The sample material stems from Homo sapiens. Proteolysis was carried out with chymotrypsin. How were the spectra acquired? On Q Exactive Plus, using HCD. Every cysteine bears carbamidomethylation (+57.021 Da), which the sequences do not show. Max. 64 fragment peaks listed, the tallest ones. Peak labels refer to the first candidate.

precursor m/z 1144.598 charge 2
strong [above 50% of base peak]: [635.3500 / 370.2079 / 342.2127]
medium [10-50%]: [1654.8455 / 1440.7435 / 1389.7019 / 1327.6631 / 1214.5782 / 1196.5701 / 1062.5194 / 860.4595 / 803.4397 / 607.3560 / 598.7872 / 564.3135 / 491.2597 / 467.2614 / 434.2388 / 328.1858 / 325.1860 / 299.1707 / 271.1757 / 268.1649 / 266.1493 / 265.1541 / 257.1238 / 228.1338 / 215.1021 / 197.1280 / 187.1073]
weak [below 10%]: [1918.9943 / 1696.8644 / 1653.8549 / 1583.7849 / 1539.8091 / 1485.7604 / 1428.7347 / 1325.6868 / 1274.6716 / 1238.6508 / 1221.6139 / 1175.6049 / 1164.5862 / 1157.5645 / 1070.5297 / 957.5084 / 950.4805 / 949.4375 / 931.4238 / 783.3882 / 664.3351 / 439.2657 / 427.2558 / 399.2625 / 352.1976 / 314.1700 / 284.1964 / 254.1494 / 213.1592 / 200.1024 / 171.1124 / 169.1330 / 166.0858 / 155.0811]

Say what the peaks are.
166.0858 = y1 +F; 265.1541 = y2 +V; 1428.7347 = y15; 1485.7604 = y16 +G; 1653.8549 = y18 +PA; 1918.9943 = y21 +PPA; 171.1124 = b2 +GL; 228.1338 = b3 +G; 299.1707 = b4 +A; 370.2079 = b5 +A; 467.2614 = b6 +P; 564.3135 = b7 +P; 635.3500 = b8 +A; 803.4397 = b10 +PA; 860.4595 = b11 +G; 957.5084 = b12 +P; 1238.6508 = b15 +PPS; 1325.6868 = b16 +S; 1583.7849 = b20; 1696.8644 = b21 +L; 352.1976 = b5-H2O; 271.1757 = a4; 342.2127 = a5; 439.2657 = a6; 607.3560 = a8; 200.1024 = int(GAA); 266.1493 = int(APP); 284.1964 = int(GLL); 314.1700 = int(VDV); 328.1858 = int(LVD); 427.2558 = int(LVDV); 434.2388 = int(PPAPA); 491.2597 = int(PPAPAG)

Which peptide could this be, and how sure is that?
GLGAAPPAPAGPPPSSGGSGLLVDVF
Confidence in the match: confident

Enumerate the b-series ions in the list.
b2, b3, b4, b5, b6, b7, b8, b10, b11, b12, b15, b16, b20 and b21.

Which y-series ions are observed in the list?
y1, y2, y15, y16, y18 and y21.

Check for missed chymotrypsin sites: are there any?
The peptide has 3, after L2, L21 and L22.